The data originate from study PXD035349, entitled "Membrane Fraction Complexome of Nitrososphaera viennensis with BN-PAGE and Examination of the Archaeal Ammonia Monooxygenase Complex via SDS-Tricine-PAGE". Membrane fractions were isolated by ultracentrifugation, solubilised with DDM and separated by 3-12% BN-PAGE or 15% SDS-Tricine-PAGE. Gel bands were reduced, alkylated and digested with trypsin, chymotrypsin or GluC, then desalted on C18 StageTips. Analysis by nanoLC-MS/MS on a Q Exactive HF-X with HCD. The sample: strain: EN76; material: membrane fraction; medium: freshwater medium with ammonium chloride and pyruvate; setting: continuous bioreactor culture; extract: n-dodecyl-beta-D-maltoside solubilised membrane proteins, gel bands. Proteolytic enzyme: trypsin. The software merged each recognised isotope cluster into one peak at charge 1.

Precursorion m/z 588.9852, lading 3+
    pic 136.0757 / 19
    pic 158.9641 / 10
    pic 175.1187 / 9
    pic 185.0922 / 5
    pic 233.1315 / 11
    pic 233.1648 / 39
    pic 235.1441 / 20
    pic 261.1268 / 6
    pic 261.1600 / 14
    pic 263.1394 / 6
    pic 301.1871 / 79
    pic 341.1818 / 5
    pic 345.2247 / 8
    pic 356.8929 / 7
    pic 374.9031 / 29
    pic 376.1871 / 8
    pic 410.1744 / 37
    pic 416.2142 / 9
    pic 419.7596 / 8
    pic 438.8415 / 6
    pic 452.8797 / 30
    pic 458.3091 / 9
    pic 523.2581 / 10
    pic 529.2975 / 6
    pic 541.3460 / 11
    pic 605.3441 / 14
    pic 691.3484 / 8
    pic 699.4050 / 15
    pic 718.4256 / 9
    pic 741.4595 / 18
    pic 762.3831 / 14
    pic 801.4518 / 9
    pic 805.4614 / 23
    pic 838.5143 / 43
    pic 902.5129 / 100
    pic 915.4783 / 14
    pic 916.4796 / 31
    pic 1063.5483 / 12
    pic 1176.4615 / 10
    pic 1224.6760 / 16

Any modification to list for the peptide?
Yes, the peptide has oxidation on M3 and oxidation on M12.

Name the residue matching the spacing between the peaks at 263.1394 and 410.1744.
The gap amounts to 147.0350; the matching residue is methionine (M) with oxidation at residue mass 147.0354.

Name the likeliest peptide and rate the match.
YVM[Oxidation]IPAATPSLM[Oxidation]IGLR (99%)

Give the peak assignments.
ion	m/z
y8	902.5129
y8-CH4SO	838.5143
b3	410.1744
y7	805.4614
a2	235.1441
imm. Y	136.0757
y7-CH4SO	741.4595
y12-H2O	1224.6760
b7	762.3831
y5	605.3441
y5-CH4SO	541.3460
int M[Oxidation]I-CO	233.1315
b4	523.2581
y4	458.3091
y6	718.4256
y1	175.1187
y3	345.2247
b6	691.3484
int M[Oxidation]I	261.1268
b2	263.1394
int PS	185.0922
int PAAT	341.1818

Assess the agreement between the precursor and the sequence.
Calculated m/z 588.9844 implies an error of +1.3 ppm.

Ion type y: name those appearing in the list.
y1, y3, y4, y5, y6, y7 and y8.

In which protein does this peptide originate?
ABC uptake transporter, permease protein (NVIE_024170, A0A060HU95), residues 186 to 201.

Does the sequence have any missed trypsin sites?
None present.